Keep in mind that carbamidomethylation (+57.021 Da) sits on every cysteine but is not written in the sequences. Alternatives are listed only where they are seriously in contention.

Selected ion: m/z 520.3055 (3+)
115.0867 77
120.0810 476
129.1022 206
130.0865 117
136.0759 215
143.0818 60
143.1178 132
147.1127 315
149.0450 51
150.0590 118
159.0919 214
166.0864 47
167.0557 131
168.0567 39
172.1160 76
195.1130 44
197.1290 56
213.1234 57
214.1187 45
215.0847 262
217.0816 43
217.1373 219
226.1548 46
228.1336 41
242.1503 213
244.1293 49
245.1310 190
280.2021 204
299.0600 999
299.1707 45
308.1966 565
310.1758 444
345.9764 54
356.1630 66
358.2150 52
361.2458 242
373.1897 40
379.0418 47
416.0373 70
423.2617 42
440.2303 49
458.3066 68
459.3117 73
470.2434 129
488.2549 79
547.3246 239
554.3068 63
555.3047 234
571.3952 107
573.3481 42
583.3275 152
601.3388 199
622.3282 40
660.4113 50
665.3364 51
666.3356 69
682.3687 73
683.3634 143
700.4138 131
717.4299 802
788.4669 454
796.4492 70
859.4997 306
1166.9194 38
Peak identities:
147.1127 y1 +K
361.2458 y3 +TI
547.3246 y4 +W
660.4113 y5 +L
717.4299 y6 +G
788.4669 y7 +A
859.4997 y8 +A
245.1310 b2 +ML
358.2150 b3 +L
601.3388 b6 +TAA
700.4138 b7 +V
129.1022 y1-H2O
130.0865 y1-NH3
583.3275 b6-H2O
217.1373 a2
242.1503 internal-AAV
244.1293 internal-TAA
299.1707 internal-VAAG
159.0919 Imm-W
Proposed sequence: MLLTAAVAAGLWTIK
How sure: 99%
Theoretical neutral mass: 1557.8953 Da; Matched intensity: 42%; Bond coverage: 10 of 14; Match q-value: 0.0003; Neutral mass: 1557.895 Da; Residues whose order the peaks leave open: M1-L2, T4-A6, T13-I14

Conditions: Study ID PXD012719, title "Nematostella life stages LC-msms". The sample material stems from Nematostella vectensis. Digestion enzyme: trypsin. Mass spectrometer used: Q Exactive. The peak lists were processed by MaxQuant, which moves fragments of known charge to their 1+ m/z.